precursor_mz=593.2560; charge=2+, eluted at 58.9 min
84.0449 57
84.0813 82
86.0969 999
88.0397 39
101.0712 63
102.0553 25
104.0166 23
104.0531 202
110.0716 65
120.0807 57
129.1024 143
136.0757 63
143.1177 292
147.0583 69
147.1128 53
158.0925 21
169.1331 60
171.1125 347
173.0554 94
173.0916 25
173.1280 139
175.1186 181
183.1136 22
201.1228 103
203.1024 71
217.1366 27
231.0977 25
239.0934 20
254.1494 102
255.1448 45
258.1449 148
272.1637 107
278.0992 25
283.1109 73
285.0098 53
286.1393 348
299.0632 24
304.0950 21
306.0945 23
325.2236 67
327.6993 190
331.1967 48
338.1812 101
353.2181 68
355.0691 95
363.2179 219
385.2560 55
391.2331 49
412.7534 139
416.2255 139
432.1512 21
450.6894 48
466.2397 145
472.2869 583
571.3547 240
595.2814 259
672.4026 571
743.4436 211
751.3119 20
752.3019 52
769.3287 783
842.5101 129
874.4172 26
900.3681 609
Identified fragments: 86.0969 (immonium L/I), 769.3287 (y5), 900.3681 (y6), 286.1393 (b3), 171.1125 (int. GL), 143.1177 (int. GL-28), 595.2814 (y4), 104.0531 (immonium M), 175.1186 (y1), 258.1449 (a3), 466.2397 (y3), 338.1812 (y2), 173.0554 (b2), 136.0757 (immonium Y), 101.0712 (immonium Q), 84.0449 (immonium E-18), 752.3019 (y5-17), 450.6894 (y6(2+)), 88.0397 (a1), 102.0553 (immonium E), 278.0992 (int. MC[Propionamide]-28), 306.0945 (int. MC[Propionamide]), 304.0950 (int. C[Propionamide]E), 158.0925 (y1-17), 432.1512 (int. C[Propionamide]EQ), 751.3119 (y5-18)
Best match: DGLMC[Propionamide]EQYR
Assignment confidence: fairly high
Alternatives: none
Chemical formula: C48H76N14O17S2
Theoretical neutral mass: 1184.4954 Da
Explained intensity: 54%
Taxon: Mus musculus
Measured neutral mass: 1184.497 Da
Order not fixed by the main ion series: D1-G2

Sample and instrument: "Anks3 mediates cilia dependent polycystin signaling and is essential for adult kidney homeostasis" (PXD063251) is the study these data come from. Organism of origin: Mus musculus. The sample: strain: Pkd1 flox/flox; Pax8rtTA; TetOCre; material: primary kidney cell culture; extract: anti-Anks3 immunoprecipitate, 75 kDa gel band. Cleavage enzyme: trypsin. Recorded on Q Exactive Plus.